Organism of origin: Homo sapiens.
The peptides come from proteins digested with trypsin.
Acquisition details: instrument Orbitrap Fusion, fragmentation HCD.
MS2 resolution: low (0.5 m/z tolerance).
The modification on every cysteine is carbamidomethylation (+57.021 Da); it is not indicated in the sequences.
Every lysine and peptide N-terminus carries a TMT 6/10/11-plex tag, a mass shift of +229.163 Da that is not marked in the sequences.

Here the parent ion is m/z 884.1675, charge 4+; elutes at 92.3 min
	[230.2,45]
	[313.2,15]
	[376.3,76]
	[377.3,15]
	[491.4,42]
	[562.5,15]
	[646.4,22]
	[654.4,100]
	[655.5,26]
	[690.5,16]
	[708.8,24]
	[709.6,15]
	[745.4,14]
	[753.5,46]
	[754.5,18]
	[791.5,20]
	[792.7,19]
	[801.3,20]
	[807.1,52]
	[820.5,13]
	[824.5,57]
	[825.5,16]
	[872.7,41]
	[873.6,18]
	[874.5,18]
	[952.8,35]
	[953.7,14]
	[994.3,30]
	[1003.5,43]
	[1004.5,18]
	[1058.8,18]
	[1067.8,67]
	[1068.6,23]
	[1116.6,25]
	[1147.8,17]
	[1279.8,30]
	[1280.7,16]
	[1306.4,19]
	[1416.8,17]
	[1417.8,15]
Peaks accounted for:
y(1) 376.3
y(2) 491.4
y(3) 654.4
y(4) 753.5
y(5) 824.5
b(4) 646.4
b(5) 745.4
b(6) 874.5
b(8) 1116.6
b(9) 1279.8
b(10) 1416.8
b(10)^2 708.8
b(13)^2 872.7
b(14)^2 952.8
b(16)^2 1067.8
b(17)^2 1147.8
b(20)^2 1306.4
b(15)-H2O^2 994.3
b(12)^2 or y(18)^3 807.1
y(1)+i 377.3
y(3)+i 655.5
y(4)+i 754.5
y(5)+i 825.5
b(9)+i 1280.7
b(10)+i 1417.8
Peptide call: AETDVEEIYHPVMCTECSTEVAVYDK, 0.99
Mods: only the fixed ones | Error: -1.3 ppm | Share of listed intensity explained: 73%